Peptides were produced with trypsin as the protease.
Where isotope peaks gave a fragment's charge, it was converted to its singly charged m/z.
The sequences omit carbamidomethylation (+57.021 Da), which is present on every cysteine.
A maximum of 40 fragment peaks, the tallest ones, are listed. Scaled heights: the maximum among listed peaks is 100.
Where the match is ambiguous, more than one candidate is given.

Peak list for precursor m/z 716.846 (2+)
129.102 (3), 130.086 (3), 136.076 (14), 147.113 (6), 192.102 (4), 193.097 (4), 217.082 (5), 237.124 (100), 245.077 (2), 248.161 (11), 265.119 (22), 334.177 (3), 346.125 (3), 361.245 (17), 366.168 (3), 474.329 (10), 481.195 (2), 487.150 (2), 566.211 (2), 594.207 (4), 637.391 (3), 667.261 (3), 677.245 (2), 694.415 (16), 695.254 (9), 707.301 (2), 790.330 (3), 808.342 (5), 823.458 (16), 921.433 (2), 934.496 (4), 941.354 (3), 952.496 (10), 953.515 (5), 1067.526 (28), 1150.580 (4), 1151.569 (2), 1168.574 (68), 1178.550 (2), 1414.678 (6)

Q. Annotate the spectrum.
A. y(1)-H2O at 129.102, y(1)-NH3 at 130.086, immonium Y at 136.076, y(1) at 147.113, TD internal at 217.082, a(2) at 237.124, DE internal at 245.077, y(2) at 248.161, b(2) at 265.119, GYI internal at 334.177, TDE internal at 346.125, y(3) at 361.245, b(3) at 366.168, y(4) at 474.329, b(4) at 481.195, y(5) at 637.391, y(6) at 694.415, y(7) at 823.458, y(8)-H2O at 934.496, b(8)-H2O at 941.354, y(8) at 952.496, y(9) at 1067.526, y(10) at 1168.574

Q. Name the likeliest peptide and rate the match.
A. TYTDEEGYILTK
Confidence: 99%
Not ruled out: n/a

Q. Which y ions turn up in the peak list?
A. y1, y2, y3, y4, y5, y6, y7, y8, y9 and y10.